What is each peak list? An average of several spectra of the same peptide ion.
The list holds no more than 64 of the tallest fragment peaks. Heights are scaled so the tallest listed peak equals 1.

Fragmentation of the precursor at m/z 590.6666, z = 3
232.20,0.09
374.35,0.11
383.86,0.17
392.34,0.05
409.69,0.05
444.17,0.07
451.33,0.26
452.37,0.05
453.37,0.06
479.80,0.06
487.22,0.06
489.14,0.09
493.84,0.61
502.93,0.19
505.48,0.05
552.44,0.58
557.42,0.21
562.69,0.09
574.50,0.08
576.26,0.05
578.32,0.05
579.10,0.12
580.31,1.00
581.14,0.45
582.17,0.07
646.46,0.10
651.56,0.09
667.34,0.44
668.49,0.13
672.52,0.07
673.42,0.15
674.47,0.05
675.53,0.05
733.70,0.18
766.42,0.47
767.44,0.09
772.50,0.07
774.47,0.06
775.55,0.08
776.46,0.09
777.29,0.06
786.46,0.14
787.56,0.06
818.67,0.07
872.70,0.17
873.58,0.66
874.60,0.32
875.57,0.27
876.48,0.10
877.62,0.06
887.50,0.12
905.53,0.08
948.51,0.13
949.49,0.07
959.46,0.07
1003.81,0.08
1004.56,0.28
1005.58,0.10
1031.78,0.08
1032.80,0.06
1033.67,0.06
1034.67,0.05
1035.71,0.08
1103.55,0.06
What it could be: {"[iTRAQ8plex]-NAGVN[Deamidated]GSVVSEK[iTRAQ8plex]": "highly likely, 95%"}
Modifications: an iTRAQ 8-plex tag on the N-terminus, deamidation on N5 and an iTRAQ 8-plex tag on K12
Molecular formula: C61[13C]14H128N20[15N]2O26
Theoretical neutral mass: 1768.9781 Da
Backbone bonds with an ion: 8 of 11
Order not fixed by the main ion series: N1-V4
What each peak is: 580.31 = y(2), 493.84 = b(8)-H2O++, 552.44 = b(9)++, 766.42 = y(4), 581.14 = y(2) 13C, 667.34 = y(3), 1004.56 = b(8), 451.33 = y(1), 502.93 = b(8)++, 383.86 = y(4)++, 668.49 = y(3) 13C, 1005.58 = b(8) 13C, 646.46 = b(4), 767.44 = y(4) 13C, 562.69 = y(8)++, 905.53 = b(7), 444.17 = b(7)-H2O++, 1103.55 = b(9), 453.37 = b(7)++, 505.48 = y(7)++, 452.37 = y(1) 13C, 409.69 = b(6)++

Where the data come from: Species sampled: Arabidopsis thaliana. Fragmentation type: CID. Fragment m/z values are accurate only to about 0.5.